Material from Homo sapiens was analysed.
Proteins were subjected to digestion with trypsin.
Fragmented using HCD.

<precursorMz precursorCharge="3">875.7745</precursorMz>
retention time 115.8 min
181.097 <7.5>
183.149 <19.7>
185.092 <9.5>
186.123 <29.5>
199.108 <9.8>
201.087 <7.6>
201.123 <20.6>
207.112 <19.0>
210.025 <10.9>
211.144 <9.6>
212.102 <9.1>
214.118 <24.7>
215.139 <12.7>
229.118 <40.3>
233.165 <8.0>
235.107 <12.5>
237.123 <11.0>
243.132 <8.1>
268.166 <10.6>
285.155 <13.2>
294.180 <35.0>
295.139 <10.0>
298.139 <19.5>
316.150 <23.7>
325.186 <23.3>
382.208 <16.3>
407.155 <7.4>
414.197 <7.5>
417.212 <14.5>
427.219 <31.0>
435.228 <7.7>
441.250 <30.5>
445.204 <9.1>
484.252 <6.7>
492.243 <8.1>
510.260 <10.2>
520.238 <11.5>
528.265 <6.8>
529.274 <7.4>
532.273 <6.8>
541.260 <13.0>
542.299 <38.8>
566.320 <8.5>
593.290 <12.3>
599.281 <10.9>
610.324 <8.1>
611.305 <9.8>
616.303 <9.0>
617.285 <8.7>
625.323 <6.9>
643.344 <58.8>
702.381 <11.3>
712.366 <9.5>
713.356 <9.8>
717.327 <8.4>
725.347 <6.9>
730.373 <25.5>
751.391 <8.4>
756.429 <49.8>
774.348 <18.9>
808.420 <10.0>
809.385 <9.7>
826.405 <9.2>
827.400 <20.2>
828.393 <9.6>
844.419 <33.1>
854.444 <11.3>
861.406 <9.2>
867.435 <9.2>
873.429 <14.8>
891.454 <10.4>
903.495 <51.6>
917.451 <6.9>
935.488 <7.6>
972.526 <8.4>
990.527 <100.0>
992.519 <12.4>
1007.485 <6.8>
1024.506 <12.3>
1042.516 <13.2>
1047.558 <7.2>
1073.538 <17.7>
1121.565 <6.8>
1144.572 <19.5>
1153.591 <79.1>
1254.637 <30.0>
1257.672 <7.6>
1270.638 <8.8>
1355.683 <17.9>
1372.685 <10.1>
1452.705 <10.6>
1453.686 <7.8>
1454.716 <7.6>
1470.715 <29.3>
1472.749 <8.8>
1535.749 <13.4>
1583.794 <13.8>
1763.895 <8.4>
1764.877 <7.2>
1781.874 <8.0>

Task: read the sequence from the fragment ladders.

A neutral mass of 2624.302 Da follows from the precursor at m/z 875.7745 with charge 3+.

y ladder, read from the C-terminal end, beginning with water plus a proton (19.018):
y2 294.180: +275.162 = possibly F + K (order not shown)
y3 441.250: +147.070 = F
y4 542.299: +101.049 = T
y5 643.344: +101.045 = T
y6 756.429: +113.085 = L/I
y7 903.495: +147.066 = F
y8 990.527: +87.032 = S
y9 1153.591: +163.064 = Y
y10 1254.637: +101.046 = T
y11 1355.683: +101.046 = T
y12 1470.715: +115.032 = possibly D
y13 1583.794: +113.079 = L/I
What remains between the final y ion and the whole peptide (MH+)? 1041.51 = residues left unassigned

The b ladder begins at 1.007 (a proton) and is read from the N-terminus:
b2 229.118: +228.111 = possibly D + L/I, or E + V, or M + P (order not shown)
b3 316.150: +87.032 = S
b5 520.238: +204.088 = possibly F + G (order not shown)
b6 617.285: +97.047 = P
b7 730.373: +113.088 = L/I
b8 844.419: +114.046 = N
b10 1042.516: +198.097 = possibly P + T (order not shown)
b12 1270.638: +228.122 = possibly D + L/I, or E + V (order not shown)

That gives <gap 228.111>S<gap 204.088>PLN<gap 198.097>L<gap 115.032>TTYSFLTTF<gap 275.162>; these steps do not settle the rest. Leu and Ile weigh the same, so both are written L.

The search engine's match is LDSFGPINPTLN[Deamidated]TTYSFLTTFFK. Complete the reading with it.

LD accounts for the 228.111 gap (calc. 228.111).
FG accounts for the 204.088 gap (calc. 204.090).
PT accounts for the 198.097 gap (calc. 198.100).
N[Deamidated] accounts for the 115.032 gap (calc. 115.027).
FK accounts for the 275.162 gap (calc. 275.163).
Total: 2624.305 Da calculated, 2624.302 Da from the precursor.

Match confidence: 0.99
Peak identities: 181.097 is int PT-H2O, 183.149 is int PI-CO, 199.108 is int PT, 201.123 is a2, 207.112 is int SF-CO, 211.144 is int PI, 212.102 is int NP, 215.139 is int TL, 229.118 is b2, 235.107 is int SF, 268.166 is int GPI, 294.180 is y2, 298.139 is b3-H2O, 316.150 is b3, 325.186 is int PIN, 382.208 is int GPIN, 407.155 is int DSFG, 427.219 is int PTLN[Deamidated], 441.250 is y3, 445.204 is b4-H2O, 492.243 is a5, 520.238 is b5, 528.265 is int PTLN[Deamidated]T, 542.299 is y4, 599.281 is b6-H2O, 617.285 is b6, 643.344 is y5, 702.381 is a7, 712.366 is b7-H2O, 730.373 is b7, 756.429 is y6, 826.405 is b8-H2O, 827.400 is b8-NH3, 844.419 is b8, 891.454 is y15^2, 903.495 is y7, 972.526 is y8-H2O, 990.527 is y8, 1024.506 is b10-H2O, 1042.516 is b10, 1073.538 is y19-NH3^2, 1153.591 is y9, 1254.637 is y10, 1270.638 is b12, 1355.683 is y11, 1452.705 is y12-H2O, 1453.686 is y12-NH3, 1454.716 is b14-H2O, 1470.715 is y12, 1583.794 is y13, 1763.895 is y15-H2O, 1764.877 is y15-NH3